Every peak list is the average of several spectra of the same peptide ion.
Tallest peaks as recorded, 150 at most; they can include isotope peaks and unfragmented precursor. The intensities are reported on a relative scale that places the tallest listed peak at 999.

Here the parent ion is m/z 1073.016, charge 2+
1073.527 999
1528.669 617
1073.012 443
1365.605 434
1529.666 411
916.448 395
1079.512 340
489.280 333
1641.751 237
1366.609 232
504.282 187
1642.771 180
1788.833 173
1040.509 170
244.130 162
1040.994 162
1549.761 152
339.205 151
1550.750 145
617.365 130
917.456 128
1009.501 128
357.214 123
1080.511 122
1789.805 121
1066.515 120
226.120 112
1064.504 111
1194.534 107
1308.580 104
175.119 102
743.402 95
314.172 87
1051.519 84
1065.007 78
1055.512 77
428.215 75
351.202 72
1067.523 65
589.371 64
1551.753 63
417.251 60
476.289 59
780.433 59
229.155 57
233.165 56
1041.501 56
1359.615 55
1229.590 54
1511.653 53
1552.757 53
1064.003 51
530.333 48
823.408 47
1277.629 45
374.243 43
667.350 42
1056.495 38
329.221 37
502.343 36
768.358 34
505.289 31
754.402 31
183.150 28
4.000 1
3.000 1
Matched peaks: 175.12 (y1+ +R), 489.28 (y5+), 916.45 (y9+), 1079.51 (y10+ +Y), 1194.53 (y11+ +D), 1308.58 (y12+ +N), 1365.61 (y13+ +G), 1528.67 (y14+ +Y), 1641.75 (y15+ +I), 1788.83 (y16+ +F), 244.13 (b2+ +DK), 357.21 (b3+ +L), 504.28 (b4+ +F), 617.37 (b5+ +I), 780.43 (b6+ +Y), 1066.52 (b9+ +GND), 1229.59 (b10+ +Y), 1511.65 (y14-NH3+), 226.12 (b2-H2O+), 339.21 (b3-H2O+), 329.22 (a3+), 476.29 (a4+), 589.37 (a5+), 1064.00 (precursor-H2O++), 1064.50 (precursor-NH3++), 1073.01 (precursor++), 374.24 (internal-LFI), 502.34 (internal-KLFI), 505.29 (b4+ iso1), 917.46 (y9+ iso1), 1065.01 (precursor-NH3++ iso1), 1067.52 (b9+ iso1), 1073.53 (precursor++ iso1), 1080.51 (y10+ iso1), 1366.61 (y13+ iso1), 1529.67 (y14+ iso1), 1642.77 (y15+ iso1)
Possible peptides:
1. DKLFIYGNDYPTNDGTGVR, 0.99
Modified residues: none | Elemental formula: C95H141N25O32 | Stretches of unproven order: D1-K2, P11-D14, G15-V18

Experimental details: The material is from Escherichia coli. Fragmentation type: HCD.